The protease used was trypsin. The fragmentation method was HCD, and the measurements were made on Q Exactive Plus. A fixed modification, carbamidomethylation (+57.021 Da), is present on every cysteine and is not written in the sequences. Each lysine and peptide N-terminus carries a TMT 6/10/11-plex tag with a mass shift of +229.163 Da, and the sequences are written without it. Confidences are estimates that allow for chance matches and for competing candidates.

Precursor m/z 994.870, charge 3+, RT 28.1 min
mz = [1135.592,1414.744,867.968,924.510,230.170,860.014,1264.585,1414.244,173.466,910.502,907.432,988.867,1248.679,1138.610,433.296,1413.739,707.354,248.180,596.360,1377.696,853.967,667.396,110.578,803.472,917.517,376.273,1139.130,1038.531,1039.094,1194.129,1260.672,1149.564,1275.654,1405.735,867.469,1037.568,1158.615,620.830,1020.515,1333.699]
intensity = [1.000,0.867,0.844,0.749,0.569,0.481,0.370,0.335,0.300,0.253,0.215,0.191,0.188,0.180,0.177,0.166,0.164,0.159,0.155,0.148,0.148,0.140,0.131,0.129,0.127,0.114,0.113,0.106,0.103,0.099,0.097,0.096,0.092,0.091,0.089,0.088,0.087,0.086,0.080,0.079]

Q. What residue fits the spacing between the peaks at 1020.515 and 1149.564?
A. That is a gap of 129.049, so it matches glutamate (E) (residue mass 129.043).

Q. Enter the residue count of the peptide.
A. The peptide is 21 residues long.

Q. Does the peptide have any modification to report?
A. Nope.

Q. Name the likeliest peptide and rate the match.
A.
- SFNEAELEDLKLPGANEAYGK | 99%

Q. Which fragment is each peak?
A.
ion	m/z
y1	376.273
y2	433.296
y3	596.360
y4	667.396
y8	1038.531
y9	1135.592
y10	1248.679
y11^2	803.472
y12^2	860.014
y13^2	917.517
y17^2	1138.610
y20^2	1333.699
b4	707.354
b6	907.432
b7	1020.515
b8	1149.564
b9	1264.585
b11^2	867.968
b12^2	924.510
b17^2	1158.615
b18^2	1194.129
b19^2	1275.654
precursor-H2O^3	988.867
cleaved tag	230.170

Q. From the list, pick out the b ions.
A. b4, b6, b7, b8, b9, b11, b12, b17, b18 and b19.

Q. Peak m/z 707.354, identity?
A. The signal at m/z 707.354 corresponds to b4, namely the first 4 residues (SFNE), charge 1+.